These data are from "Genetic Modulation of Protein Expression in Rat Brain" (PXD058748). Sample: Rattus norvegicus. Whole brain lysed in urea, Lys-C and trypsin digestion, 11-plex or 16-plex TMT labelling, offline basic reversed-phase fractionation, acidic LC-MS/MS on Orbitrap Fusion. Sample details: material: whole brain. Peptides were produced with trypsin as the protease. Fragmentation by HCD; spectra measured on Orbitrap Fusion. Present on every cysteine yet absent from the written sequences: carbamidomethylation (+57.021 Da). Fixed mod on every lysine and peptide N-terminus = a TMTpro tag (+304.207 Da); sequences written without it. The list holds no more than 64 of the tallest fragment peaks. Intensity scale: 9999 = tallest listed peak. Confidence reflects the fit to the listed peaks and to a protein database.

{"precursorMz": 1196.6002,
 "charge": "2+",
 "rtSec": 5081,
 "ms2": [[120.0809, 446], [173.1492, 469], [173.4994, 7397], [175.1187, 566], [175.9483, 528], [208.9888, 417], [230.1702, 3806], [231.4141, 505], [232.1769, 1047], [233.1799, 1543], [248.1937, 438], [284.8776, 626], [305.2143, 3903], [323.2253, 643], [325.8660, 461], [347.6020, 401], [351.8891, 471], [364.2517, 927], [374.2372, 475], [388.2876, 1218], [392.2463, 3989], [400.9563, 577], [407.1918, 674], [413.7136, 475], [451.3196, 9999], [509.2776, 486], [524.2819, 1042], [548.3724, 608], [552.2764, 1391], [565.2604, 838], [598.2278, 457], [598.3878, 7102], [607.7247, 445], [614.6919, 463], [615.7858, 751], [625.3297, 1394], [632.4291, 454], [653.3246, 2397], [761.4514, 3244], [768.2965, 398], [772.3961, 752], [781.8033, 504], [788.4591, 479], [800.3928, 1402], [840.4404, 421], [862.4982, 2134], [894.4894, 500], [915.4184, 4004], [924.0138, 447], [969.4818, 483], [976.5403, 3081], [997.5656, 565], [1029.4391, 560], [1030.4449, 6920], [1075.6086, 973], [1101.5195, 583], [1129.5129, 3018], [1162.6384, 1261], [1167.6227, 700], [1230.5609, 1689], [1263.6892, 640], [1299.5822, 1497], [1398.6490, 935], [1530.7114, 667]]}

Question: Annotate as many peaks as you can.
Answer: 451.3196 [y1 +K], 598.3878 [y2 +F], 761.4514 [y3 +Y], 862.4982 [y4 +T], 976.5403 [y5 +N], 1075.6086 [y6 +V], 1162.6384 [y7 +S], 1263.6892 [y8 +T], 392.2463 [b1 +S], 552.2764 [b2 +C], 653.3246 [b3 +T], 800.3928 [b4 +F], 915.4184 [b5 +D], 1030.4449 [b6 +D], 1129.5129 [b7 +V], 1230.5609 [b8 +T], 1530.7114 [b11 +SVN], 1299.5822 [b9-H2O], 1398.6490 [b10-H2O], 364.2517 [a1], 524.2819 [a2], 625.3297 [a3], 772.3961 [a4], 1101.5195 [a7], 120.0809 [Imm-F], 305.2143 [cleaved tag]

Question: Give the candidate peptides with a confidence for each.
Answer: {"SCTFDDVTSVNTYFK": "99%"}

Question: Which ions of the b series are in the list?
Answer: b1, b2, b3, b4, b5, b6, b7, b8 and b11.